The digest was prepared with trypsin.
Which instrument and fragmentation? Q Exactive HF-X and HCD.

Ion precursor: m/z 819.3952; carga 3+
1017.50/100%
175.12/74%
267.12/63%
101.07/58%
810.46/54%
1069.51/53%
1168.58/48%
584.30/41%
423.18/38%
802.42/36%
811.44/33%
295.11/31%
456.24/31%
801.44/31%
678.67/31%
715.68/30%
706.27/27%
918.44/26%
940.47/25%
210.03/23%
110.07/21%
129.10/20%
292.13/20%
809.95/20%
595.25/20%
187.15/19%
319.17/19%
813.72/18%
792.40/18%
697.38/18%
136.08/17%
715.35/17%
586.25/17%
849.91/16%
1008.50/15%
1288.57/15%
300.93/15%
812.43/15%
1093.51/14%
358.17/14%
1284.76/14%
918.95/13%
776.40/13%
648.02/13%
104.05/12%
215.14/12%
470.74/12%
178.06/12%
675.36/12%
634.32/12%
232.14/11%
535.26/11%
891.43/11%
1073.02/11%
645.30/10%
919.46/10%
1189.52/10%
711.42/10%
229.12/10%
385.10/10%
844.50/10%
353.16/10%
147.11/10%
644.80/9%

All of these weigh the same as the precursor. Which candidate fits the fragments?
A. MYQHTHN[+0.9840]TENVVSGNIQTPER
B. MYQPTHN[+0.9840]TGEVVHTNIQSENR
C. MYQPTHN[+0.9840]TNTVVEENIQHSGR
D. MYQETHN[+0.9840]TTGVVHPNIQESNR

C, peptide MYQPTHN[+0.9840]TNTVVEENIQHSGR. Matched b and y ions per candidate: 4 for A, 7 for B, 21 for C and 5 for D.

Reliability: highly likely, 90%
Close rivals: MYQPTHNTN[+0.9840]TVVEENIQHSGR, less likely, 5%
Peak annotations, assuming the first:
101.07 immonium Q
104.05 immonium M
110.07 immonium H
136.08 immonium Y
175.12 y1
229.12 int VE
232.14 y2
267.12 a2
292.13 int YQ
295.11 b2
319.17 y3
353.16 int QHS
423.18 b3
456.24 y4
470.74 y8++
535.26 y9++
584.30 y5
586.25 b10-H2O++
595.25 b10++
634.32 y11++
644.80 b11++
645.30 b11++ iso1
678.67 y18+++
697.38 y6
792.40 y14++
811.44 y7
813.72 precursor-NH3+++
849.91 y15++
918.44 y16++
940.47 y8
1008.50 y18-H2O++
1017.50 y18++
1069.51 y9
1073.02 y19-NH3++
1168.58 y10
1189.52 b10
1288.57 b11